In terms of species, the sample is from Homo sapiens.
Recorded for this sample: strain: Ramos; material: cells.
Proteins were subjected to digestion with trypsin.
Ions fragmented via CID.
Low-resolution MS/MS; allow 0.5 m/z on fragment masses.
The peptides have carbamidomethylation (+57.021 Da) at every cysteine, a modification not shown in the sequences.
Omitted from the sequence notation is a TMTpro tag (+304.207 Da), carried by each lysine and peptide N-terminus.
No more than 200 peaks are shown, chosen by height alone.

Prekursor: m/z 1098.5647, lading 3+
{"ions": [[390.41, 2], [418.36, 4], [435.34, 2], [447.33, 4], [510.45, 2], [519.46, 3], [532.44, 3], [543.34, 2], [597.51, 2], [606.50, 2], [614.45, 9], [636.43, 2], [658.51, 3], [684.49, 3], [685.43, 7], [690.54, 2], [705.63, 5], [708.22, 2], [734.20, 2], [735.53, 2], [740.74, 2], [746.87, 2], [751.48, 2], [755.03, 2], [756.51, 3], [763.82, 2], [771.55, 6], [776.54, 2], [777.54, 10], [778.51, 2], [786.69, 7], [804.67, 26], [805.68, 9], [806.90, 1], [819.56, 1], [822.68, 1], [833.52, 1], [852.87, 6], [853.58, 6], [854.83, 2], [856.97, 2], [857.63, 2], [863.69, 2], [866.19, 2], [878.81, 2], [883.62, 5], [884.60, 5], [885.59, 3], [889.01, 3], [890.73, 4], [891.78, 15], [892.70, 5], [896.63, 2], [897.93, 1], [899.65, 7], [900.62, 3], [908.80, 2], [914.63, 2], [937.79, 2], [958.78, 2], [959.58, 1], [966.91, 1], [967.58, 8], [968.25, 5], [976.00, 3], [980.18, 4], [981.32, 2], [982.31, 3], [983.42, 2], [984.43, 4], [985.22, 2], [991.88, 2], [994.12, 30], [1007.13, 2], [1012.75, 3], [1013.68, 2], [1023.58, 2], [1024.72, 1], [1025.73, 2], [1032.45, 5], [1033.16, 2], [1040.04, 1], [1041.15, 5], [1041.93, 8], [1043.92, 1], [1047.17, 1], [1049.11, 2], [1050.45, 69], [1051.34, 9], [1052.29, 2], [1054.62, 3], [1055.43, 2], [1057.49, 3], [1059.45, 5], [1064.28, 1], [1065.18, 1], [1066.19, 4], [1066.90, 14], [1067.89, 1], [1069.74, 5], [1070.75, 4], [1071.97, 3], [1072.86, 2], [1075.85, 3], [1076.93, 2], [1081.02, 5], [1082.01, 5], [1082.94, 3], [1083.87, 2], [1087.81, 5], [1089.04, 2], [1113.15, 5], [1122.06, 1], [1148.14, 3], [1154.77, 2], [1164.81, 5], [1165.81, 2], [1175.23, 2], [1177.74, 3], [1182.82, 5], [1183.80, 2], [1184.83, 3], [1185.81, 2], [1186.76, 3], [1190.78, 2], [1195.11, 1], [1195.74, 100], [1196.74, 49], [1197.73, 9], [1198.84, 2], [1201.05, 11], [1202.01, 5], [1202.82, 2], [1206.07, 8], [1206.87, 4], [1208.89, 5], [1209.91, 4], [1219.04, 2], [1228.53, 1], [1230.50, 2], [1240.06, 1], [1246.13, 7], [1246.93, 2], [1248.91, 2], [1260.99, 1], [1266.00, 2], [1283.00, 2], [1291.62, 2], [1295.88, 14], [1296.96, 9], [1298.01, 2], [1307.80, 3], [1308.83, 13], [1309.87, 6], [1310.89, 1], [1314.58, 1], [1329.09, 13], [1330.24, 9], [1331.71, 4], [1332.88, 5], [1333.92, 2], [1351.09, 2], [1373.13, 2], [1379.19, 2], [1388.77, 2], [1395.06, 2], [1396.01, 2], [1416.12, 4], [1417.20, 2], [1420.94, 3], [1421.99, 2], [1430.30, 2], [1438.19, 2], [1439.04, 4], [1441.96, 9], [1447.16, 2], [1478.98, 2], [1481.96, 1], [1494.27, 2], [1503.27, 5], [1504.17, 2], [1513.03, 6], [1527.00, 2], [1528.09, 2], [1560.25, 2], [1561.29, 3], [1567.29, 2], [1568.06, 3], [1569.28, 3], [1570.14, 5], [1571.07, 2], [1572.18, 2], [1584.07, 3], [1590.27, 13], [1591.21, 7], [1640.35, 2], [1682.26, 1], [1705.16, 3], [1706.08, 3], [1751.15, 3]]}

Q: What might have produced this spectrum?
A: LSTVVSPVIQSSSPEGLIPMDTDSESASR
Certainty: 99%

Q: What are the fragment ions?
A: y5-NH3 = 532.44 | b4 = 705.63 | b5-H2O = 786.69 | b5 or y15++ = 804.67 | b6 = 891.78 | b6 M+1 = 892.70 | y17++ = 896.63 | y9 = 967.58 | b18++ = 1050.45 | b8 = 1087.81 | y11-H2O = 1177.74 | y11 = 1195.74 | y11 M+1 = 1196.74 | b9 = 1201.05 | b9 M+1 = 1202.01 | y12 = 1308.83 | y12 M+1 = 1309.87 | b10 = 1329.09 | b10 M+1 = 1330.24 | b11 = 1416.12 | b11 M+1 = 1417.20 | y28++ = 1439.04 | b13 = 1590.27 | b13 M+1 = 1591.21

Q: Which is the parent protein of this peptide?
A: tRNA (32-2'-O)-methyltransferase regulator THADA (THADA, Q6YHU6), residues 959 to 987.

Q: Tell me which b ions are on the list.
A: b4, b6, b8, b9, b10, b11, b13 and b18.

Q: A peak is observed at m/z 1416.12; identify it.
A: The peak at m/z 1416.12 comes from b11, that is, the first 11 residues (LSTVVSPVIQS), charge 1+.

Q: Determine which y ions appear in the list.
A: y9, y11, y12, y17 and y28.